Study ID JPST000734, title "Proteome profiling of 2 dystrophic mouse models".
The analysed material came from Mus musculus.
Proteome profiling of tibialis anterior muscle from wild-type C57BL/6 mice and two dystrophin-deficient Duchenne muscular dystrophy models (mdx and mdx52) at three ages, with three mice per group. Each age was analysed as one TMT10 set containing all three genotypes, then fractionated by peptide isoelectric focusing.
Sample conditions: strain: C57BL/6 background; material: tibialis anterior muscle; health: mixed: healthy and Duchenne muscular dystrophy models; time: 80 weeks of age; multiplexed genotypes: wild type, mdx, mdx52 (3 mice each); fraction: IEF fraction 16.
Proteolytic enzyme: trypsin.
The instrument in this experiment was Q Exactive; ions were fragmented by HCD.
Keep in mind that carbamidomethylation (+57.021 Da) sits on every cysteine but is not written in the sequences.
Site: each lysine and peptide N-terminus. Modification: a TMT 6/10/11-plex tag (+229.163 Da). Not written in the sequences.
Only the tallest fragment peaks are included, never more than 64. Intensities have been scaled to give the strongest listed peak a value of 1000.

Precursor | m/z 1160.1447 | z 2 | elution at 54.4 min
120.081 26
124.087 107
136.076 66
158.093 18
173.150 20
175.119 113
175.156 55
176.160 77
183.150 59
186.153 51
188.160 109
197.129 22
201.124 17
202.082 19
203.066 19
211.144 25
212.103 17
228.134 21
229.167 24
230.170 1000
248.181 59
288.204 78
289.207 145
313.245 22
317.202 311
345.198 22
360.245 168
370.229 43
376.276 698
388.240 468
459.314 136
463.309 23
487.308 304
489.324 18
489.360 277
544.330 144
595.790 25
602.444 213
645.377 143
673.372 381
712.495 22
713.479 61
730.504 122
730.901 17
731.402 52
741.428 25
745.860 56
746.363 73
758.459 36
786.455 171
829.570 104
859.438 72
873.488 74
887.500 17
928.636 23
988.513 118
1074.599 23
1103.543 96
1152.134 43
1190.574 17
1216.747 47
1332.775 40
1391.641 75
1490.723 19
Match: SAVGELSDDSSNVVQLIK
Conf.: 0.99
Next best: none close
PTMs: only the fixed ones
Elemental formula: C94[13C]8H173N23[15N]2O35
Backbone bonds with an ion: 16 of 17
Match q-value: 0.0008
Protein match: Integrin beta-2 (Itgb2, P11835)
Location: 341-358
Organism: Mus musculus
Peak labels:
120.081 26 [?]
124.087 107 [?]
136.076 66 [?]
158.093 18 [?]
173.150 20 [?]
175.119 113 [?]
175.156 55 [?]
176.160 77 [?]
183.150 59 [?]
186.153 51 [?]
188.160 109 [?]
197.129 22 [?]
201.124 17 [LS internal]
202.082 19 [SN internal]
203.066 19 [SD internal]
211.144 25 [?]
212.103 17 [?]
228.134 21 [VQ internal]
229.167 24 [?]
230.170 1000 [cleaved tag]
248.181 59 [?]
288.204 78 [?]
289.207 145 [a_1]
313.245 22 [?]
317.202 311 [b_1]
345.198 22 [?]
360.245 168 [a_2]
370.229 43 [b_2-H2O]
376.276 698 [y_1]
388.240 468 [b_2]
459.314 136 [a_3]
463.309 23 [?]
487.308 304 [b_3]
489.324 18 [?]
489.360 277 [y_2]
544.330 144 [b_4]
595.790 25 [?]
602.444 213 [y_3]
645.377 143 [a_5]
673.372 381 [b_5]
712.495 22 [y_4-H2O]
713.479 61 [y_4-NH3]
730.504 122 [y_4]
730.901 17 [?]
731.402 52 [?]
741.428 25 [?]
745.860 56 [?]
746.363 73 [?]
758.459 36 [a_6]
786.455 171 [b_6]
829.570 104 [y_5]
859.438 72 [?]
873.488 74 [b_7]
887.500 17 [?]
928.636 23 [y_6]
988.513 118 [b_8]
1074.599 23 [?]
1103.543 96 [b_9]
1152.134 43 [?]
1190.574 17 [b_10]
1216.747 47 [y_9]
1332.775 40 [?]
1391.641 75 [b_12]
1490.723 19 [b_13]